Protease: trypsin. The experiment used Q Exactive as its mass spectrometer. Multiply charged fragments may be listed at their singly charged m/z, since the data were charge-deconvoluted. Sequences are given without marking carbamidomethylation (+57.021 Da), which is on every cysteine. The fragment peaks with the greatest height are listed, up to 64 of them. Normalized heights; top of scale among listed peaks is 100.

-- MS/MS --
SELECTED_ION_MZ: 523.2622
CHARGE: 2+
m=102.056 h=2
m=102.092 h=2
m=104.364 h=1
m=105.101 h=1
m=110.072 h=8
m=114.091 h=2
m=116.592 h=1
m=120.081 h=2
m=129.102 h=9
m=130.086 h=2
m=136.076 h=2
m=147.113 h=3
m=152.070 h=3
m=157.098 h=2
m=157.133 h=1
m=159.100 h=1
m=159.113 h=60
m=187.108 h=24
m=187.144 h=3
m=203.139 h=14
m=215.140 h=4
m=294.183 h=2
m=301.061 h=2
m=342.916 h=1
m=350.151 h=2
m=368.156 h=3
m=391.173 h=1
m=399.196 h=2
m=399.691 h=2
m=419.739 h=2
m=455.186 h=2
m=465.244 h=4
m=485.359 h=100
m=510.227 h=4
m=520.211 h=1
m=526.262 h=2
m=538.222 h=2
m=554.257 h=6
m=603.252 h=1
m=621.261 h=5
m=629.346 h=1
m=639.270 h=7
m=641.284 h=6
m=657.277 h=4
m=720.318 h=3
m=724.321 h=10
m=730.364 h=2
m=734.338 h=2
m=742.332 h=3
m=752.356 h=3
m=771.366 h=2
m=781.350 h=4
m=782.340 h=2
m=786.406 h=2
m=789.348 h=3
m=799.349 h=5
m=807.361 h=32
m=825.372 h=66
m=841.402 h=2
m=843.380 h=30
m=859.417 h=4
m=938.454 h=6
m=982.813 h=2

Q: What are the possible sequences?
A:
* SVETHSTTIA, 0.99

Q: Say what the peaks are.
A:
ion	m/z
immonium E	102.06
immonium H	110.07
a2	159.11
b2	187.11
TI-CO internal	187.14
y2	203.14
TI internal	215.14
ETH internal	368.16
ETHS internal	455.19
a5	526.26
b5	554.26
b6	641.28
b7-H2O	724.32
y7	730.36
b7	742.33
b8-H2O	825.37
y8-H2O	841.40
b8	843.38
y8	859.42
b9-H2O	938.45

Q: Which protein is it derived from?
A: Vimentin isoform X1 (LOC572200, A0AC58I9Y7), residues 386 to 395; number of other genes with the same peptide: 1.